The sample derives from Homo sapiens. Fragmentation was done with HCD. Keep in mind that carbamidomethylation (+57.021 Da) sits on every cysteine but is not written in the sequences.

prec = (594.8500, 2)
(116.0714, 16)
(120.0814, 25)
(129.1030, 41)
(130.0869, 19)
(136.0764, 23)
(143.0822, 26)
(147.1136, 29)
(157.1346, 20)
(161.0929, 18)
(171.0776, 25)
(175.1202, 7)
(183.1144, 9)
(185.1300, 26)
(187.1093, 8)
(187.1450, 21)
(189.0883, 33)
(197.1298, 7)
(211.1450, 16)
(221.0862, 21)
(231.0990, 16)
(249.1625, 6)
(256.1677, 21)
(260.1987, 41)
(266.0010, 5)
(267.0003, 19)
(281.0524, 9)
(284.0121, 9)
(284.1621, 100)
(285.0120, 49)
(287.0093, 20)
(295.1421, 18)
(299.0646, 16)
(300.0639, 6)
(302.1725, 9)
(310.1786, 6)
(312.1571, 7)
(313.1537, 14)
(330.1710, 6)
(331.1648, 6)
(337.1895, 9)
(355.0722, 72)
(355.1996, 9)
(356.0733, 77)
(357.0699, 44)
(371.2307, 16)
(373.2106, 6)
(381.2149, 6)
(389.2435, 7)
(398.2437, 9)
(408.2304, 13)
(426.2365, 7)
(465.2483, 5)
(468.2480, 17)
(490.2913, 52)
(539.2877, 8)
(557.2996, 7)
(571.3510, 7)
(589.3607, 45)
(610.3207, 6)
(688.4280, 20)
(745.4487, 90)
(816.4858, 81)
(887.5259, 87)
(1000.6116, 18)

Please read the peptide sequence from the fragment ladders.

Precursor record: m/z 594.8500 | charge 2+ | neutral mass 1187.685 Da.

The y ladder begins at 19.018 (water plus a proton) and is read from the C-terminus:
y1 147.1136: +128.0958 = K
y2 260.1987: +113.0851 = L/I
y3 389.2435: +129.0448 = E
y4 490.2913: +101.0478 = T
y5 589.3607: +99.0694 = V
y6 688.4280: +99.0673 = V
y7 745.4487: +57.0207 = G
y8 816.4858: +71.0371 = A
y9 887.5259: +71.0401 = A
y10 1000.6116: +113.0857 = L/I
Subtracting the last y ion from MH+: 188.08 = tentatively G + M, or S + T, order unknown

b ladder, starting at 1.007 for a proton, read from the N-terminus:
b2 189.0883: +188.0810 = tentatively G + M, or S + T, order unknown
b3 302.1725: +113.0842 = L/I
b4 373.2106: +71.0381 = A

Putting the steps together: [gap 188.0810]LAAGVVTELK. This is not a full sequence. Leu and Ile weigh the same, so both are written L.

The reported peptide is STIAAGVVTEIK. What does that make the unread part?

188.0810 Da is ST, whose residues add up to 188.080.
Calculated mass 1187.676 Da; observed 1187.685 Da.

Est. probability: 99%
Annotated peaks: 129.1030 y1-18, 130.0869 y1-17, 143.0822 internal AA, 147.1136 y1, 157.1346 internal IA-28, 161.0929 a2, 171.0776 b2-18, 185.1300 internal IA, 189.0883 b2, 231.0990 internal TE, 256.1677 internal IAA, 260.1987 y2, 284.1621 b3-18, 302.1725 b3, 312.1571 internal VTE-18, 330.1710 internal VTE, 355.1996 b4-18, 371.2307 y3-18, 373.2106 b4, 389.2435 y3, 426.2365 b5-18, 490.2913 y4, 571.3510 y5-18, 589.3607 y5, 688.4280 y6, 745.4487 y7, 816.4858 y8, 887.5259 y9, 1000.6116 y10